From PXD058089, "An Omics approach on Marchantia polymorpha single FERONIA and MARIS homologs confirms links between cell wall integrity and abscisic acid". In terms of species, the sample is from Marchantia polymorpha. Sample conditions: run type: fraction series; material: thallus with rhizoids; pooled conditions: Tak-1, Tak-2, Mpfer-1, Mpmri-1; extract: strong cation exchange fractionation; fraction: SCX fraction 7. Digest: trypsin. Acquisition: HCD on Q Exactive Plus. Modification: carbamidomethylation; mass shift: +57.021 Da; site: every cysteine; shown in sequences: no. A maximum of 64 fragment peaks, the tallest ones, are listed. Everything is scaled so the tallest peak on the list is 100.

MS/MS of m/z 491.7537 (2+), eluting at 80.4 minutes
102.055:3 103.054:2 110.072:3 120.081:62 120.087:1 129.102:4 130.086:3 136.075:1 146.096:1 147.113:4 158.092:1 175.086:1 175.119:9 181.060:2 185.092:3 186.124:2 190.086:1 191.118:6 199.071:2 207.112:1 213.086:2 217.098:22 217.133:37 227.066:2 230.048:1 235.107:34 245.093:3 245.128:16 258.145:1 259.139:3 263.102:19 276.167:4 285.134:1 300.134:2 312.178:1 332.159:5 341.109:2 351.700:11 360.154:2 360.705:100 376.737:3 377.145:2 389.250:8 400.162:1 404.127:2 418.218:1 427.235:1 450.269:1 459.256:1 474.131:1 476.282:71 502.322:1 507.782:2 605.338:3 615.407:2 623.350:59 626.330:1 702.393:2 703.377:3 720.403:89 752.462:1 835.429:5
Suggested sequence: FDPFSLTR, 0.99
Calculated mass: 981.4920 Da
Matched intensity: 86%
Bond coverage: 7 of 7
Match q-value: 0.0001
Protein match: Acetylornithine deacetylase (AXG93_3017s1080, A0A176WGG1)
Protein positions: 107-114
Measured neutral mass: 981.493 Da
Peaks accounted for: 120.08 = F immonium | 158.09 = y1-NH3 | 175.12 = y1 | 185.09 = DP-CO internal | 213.09 = DP internal | 217.13 = PF-CO internal | 235.11 = a2 | 245.09 = b2-H2O | 245.13 = PF internal | 259.14 = y2-NH3 | 263.10 = b2 | 276.17 = y2 | 312.18 = y5(2+) | 332.16 = a3 | 351.70 = y6-H2O(2+) | 360.15 = b3 | 360.71 = y6(2+) | 389.25 = y3 | 418.22 = y7(2+) | 459.26 = y4-NH3 | 476.28 = y4 | 605.34 = y5-H2O | 623.35 = y5 | 702.39 = y6-H2O | 703.38 = y6-NH3 | 720.40 = y6 | 835.43 = y7